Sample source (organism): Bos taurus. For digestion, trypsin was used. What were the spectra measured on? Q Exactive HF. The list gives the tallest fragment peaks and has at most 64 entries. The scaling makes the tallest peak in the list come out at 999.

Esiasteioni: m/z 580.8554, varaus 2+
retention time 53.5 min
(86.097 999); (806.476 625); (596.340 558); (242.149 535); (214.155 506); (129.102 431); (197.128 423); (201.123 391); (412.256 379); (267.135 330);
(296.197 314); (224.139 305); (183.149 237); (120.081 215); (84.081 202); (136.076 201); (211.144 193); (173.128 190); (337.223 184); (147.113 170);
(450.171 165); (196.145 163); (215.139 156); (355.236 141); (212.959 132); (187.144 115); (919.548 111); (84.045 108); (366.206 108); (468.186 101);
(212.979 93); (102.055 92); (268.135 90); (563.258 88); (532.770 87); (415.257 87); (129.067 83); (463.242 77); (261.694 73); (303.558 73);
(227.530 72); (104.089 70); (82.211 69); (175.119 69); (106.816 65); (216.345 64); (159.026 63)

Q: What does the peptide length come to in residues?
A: Residue count: 11.

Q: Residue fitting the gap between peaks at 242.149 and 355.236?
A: Observed 113.087, residue mass 113.084, matched to leucine or isoleucine (L/I).

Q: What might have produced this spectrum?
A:
1) QIIPIPSPPAK: confident

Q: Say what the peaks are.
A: 147.113 = y1, 412.256 = y4, 596.340 = y6, 806.476 = y8, 919.548 = y9, 242.149 = b2, 355.236 = b3, 129.102 = y1-H2O, 201.123 = y2-NH3, 224.139 = b2-H2O, 337.223 = b3-H2O, 214.155 = a2, 183.149 = int IP-CO, 211.144 = int IP, 84.045 = imm Q-NH3, 84.081 = imm K-NH3, 86.097 = imm L/I

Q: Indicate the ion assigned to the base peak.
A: That peak, m/z 86.097, is imm L/I: the immonium ion of leucine or isoleucine.